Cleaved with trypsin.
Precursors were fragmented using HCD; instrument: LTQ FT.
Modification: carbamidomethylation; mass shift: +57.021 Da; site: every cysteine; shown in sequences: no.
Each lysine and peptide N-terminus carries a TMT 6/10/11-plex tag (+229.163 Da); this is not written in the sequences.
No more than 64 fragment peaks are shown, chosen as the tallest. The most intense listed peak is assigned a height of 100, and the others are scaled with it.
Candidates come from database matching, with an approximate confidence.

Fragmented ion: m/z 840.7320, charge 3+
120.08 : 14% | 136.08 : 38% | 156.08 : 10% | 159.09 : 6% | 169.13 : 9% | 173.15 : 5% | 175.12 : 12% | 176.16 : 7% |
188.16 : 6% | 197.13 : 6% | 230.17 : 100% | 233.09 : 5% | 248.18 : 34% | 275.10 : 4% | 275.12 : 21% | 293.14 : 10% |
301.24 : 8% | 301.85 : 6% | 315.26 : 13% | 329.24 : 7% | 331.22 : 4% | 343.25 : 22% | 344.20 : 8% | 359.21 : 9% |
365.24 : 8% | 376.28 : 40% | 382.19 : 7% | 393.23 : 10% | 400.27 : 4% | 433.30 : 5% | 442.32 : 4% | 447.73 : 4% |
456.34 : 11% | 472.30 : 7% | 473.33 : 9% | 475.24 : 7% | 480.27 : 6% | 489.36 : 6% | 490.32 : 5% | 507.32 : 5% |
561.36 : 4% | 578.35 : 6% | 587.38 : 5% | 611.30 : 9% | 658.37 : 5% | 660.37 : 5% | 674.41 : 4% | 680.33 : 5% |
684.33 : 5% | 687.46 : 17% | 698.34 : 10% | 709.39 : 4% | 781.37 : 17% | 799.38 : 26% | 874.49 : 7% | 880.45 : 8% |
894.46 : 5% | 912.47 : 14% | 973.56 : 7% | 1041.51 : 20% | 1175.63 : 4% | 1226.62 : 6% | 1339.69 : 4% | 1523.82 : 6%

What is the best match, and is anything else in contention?
YSMSTLEYSAYDPVFMIHH (secure, 99%)

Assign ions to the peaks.
- immonium F, 120.08
- immonium Y, 136.08
- y1, 156.08
- cleaved tag, 230.17
- y2-18, 275.12
- y2, 293.14
- PVF internal, 344.20
- a1, 365.24
- MIH internal, 382.19
- b1, 393.23
- PVFM internal, 475.24
- b2, 480.27
- b3, 611.30
- b4-18, 680.33
- y5, 684.33
- b4, 698.34
- b5-18, 781.37
- b5, 799.38
- y7, 880.45
- b6-18, 894.46
- b6, 912.47
- b7, 1041.51